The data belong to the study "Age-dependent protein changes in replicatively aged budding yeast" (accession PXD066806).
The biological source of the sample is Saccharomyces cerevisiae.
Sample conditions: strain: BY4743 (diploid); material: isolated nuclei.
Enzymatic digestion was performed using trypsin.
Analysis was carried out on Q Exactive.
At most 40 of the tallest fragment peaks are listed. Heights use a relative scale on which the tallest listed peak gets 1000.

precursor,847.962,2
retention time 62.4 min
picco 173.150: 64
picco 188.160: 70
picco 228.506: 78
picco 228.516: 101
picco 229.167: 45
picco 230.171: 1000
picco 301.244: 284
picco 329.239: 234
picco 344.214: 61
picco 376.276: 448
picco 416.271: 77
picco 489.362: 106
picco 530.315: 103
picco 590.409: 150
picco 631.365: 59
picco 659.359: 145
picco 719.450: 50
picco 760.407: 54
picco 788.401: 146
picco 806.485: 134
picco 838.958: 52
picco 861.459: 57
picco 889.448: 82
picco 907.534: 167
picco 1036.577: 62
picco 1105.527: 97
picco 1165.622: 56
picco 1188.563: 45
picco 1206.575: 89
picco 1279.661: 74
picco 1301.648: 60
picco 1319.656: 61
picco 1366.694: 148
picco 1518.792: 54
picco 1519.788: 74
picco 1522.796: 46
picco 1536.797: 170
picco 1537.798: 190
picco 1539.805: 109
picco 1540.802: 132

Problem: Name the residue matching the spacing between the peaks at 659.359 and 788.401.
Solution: A difference of 129.042 is observed; it matches glutamate (E), residue mass 129.043.

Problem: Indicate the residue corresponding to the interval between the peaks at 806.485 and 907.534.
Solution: The distance between the peaks is 101.049, which fits the residue mass of threonine (T), 101.048.

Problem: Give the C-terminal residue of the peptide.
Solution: Lysine [K].

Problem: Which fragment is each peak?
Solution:
376.28  y1 +K(+229.16)
489.36  y2 +I
590.41  y3 +T
719.45  y4 +E
806.49  y5 +S
907.53  y6 +T
1036.58  y7 +E
1165.62  y8 +E
1279.66  y9 +N
1366.69  y10 +S
329.24  b1 +(+229.16)-V
416.27  b2 +S
530.32  b3 +N
659.36  b4 +E
788.40  b5 +E
889.45  b6 +T
1105.53  b8 +SE
1206.58  b9 +T
1319.66  b10 +I
1188.56  b9-H2O
1301.65  b10-H2O
301.24  a1
631.37  a4
760.41  a5
861.46  a6
838.96  precursor-H2O++
230.17  cleaved tag

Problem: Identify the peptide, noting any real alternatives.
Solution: (+229.16)-VSNEETSETIK(+229.16) (99%)

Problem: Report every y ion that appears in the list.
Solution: y1, y2, y3, y4, y5, y6, y7, y8, y9 and y10.

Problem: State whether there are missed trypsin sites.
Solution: None.

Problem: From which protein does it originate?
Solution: Threonine synthase (THR4, P16120), residues 395 to 405.

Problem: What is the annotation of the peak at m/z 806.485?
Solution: At m/z 806.485 the ion is y5, which denotes the last 5 residues (SETIK), charge 1+.